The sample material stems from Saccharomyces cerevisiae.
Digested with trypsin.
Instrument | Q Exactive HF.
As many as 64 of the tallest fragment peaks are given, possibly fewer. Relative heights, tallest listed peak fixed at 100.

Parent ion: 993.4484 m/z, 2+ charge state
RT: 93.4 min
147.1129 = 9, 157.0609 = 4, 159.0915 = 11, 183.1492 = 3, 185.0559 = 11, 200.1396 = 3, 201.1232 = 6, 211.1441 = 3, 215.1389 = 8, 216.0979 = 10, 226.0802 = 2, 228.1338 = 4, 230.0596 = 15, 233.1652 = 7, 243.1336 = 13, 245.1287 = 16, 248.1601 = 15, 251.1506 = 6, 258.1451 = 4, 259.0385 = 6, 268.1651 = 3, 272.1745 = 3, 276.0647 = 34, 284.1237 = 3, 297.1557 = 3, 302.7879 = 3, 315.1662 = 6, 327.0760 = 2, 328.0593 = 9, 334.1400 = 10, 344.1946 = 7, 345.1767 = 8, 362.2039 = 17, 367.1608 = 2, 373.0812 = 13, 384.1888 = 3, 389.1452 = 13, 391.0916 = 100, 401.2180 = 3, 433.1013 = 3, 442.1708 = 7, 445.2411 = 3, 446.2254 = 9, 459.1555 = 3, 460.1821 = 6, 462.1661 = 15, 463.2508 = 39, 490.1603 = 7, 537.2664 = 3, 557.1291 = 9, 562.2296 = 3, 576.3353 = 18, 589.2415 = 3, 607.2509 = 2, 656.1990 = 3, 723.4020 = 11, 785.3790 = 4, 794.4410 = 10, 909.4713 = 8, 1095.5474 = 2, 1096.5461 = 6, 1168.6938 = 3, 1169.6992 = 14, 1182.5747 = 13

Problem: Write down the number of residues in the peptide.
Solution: Number of residues: 17.

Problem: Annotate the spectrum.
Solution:
y1+ +K 147.1129
y2+ +T 248.1601
y3+ +N 362.2039
y4+ +T 463.2508
y5+ +I 576.3353
y6+ +F 723.4020
y7+ +A 794.4410
y8+ +D 909.4713
y9+ +W 1095.5474
y10+ +S 1182.5747
b2+ +C[Carbamidomethyl]D 276.0647
b3+ +D 391.0916
b4+ +V 490.1603
y3-H2O+ 344.1946
y3-NH3+ 345.1767
y4-H2O+ 445.2411
y4-NH3+ 446.2254
b3-H2O+ 373.0812
a4+ 462.1661
int(NL-CO) 200.1396
int(LS) 201.1232
int(IT) 215.1389
int(TN) 216.0979
int(NL) 228.1338
int(SNL-H2O) 297.1557
int(SNL) 315.1662
int(DAF) 334.1400
int(SWD) 389.1452
int(SWDA) 460.1821
imm. W 159.0915

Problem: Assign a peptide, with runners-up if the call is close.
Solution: C[Carbamidomethyl]DDVSNLSWDAFITNTK 0.99

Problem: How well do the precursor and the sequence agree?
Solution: Since the calculated m/z is 993.4491, the error works out to -0.7 ppm.

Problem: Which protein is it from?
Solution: Aminopeptidase Y (APE3, P37302), residues 475 to 491.

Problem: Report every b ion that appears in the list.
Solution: b2, b3 and b4.

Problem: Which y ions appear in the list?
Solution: y1, y2, y3, y4, y5, y6, y7, y8, y9 and y10.